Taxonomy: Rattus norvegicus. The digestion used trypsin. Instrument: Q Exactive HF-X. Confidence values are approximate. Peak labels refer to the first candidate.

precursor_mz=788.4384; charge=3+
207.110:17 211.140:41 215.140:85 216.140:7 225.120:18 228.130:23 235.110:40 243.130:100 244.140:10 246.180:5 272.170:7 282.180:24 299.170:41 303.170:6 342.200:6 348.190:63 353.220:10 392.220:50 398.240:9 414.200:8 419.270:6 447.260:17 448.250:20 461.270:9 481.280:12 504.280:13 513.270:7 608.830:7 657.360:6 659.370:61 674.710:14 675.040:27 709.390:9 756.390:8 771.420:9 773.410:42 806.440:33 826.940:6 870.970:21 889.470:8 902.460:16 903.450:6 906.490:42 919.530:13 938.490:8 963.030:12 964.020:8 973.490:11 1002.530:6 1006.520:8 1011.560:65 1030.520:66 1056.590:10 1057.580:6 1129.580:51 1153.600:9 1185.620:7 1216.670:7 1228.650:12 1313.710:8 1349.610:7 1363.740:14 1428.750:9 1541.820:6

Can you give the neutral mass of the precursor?
The calculation (m/z − 1.00728) × 3 returns 2362.293 Da.

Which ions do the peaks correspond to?
y2+ at 246.180 | y4+ at 461.270 | y6+ at 659.370 | y7+ at 806.440 | y8+ at 919.530 | y9+ at 1056.590 | y10+ at 1185.620 | y11+ at 1313.710 | y11++ at 657.360 | y12+ at 1428.750 | y13+ at 1541.820 | y13++ at 771.420 | y15++ at 870.970 | y16++ at 906.490 | y17++ at 963.030 | y18++ at 1011.560 | b2+ at 243.130 | b3+ at 342.200 | y14-NH3++ at 826.940 | y18-H2O++ at 1002.530 | b2-H2O+ at 225.120 | a2+ at 215.140 | internal PIA at 282.180 | internal PIAA at 353.220 | internal PTSQ at 414.200

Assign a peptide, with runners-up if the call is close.
1) ELVPIAAQLDKEHLFPTSQVK (confidence 99%)

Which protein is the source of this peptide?
Short-chain specific acyl-CoA dehydrogenase, mitochondrial (Acads, P15651), residues 52 to 72.

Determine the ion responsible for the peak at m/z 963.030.
Ion y17++ is the peak at m/z 963.030: the last 17 residues (IAAQLDKEHLFPTSQVK), charge 2+.